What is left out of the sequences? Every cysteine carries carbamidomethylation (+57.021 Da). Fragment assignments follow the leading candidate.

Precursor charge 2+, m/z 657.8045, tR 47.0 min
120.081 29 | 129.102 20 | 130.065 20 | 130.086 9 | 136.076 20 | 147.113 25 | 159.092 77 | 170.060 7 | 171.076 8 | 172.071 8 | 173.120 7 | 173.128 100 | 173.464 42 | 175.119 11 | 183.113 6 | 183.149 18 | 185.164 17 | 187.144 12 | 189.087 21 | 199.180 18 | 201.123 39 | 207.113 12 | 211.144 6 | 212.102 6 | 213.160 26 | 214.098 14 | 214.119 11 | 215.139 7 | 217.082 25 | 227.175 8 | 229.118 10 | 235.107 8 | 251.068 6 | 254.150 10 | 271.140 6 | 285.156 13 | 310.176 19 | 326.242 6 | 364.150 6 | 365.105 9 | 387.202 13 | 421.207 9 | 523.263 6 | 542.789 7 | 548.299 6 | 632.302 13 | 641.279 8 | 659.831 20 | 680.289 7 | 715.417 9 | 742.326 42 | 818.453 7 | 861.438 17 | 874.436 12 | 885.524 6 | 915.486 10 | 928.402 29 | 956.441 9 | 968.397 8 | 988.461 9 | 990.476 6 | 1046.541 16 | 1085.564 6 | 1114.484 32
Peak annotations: 129.102 = y1-H2O+, 130.086 = y1-NH3+, 136.076 = immonium Y, 147.113 = y1+, 159.092 = immonium W, 171.076 = internal-TS-H2O, 173.128 = a2+, 183.113 = b2-H2O+, 189.087 = internal-TS, 201.123 = b2+, 310.176 = y2+, 387.202 = b3+, 421.207 = y3-H2O+, 641.279 = y5+, 742.326 = y6+, 928.402 = y7+, 1114.484 = y8+
Proposed sequence: TVWWTSDEYK
Estimated probability: 99%
Theoretical neutral mass: 1313.5928 Da | Error: +1.2 ppm | Explained intensity: 46% | Bond coverage: 6 of 9 | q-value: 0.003 | Termini: one end was not made by the enzyme

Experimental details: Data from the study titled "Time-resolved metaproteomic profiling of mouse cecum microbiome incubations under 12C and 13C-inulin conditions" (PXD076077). The protease used was trypsin. Instrument: Orbitrap Fusion, HCD.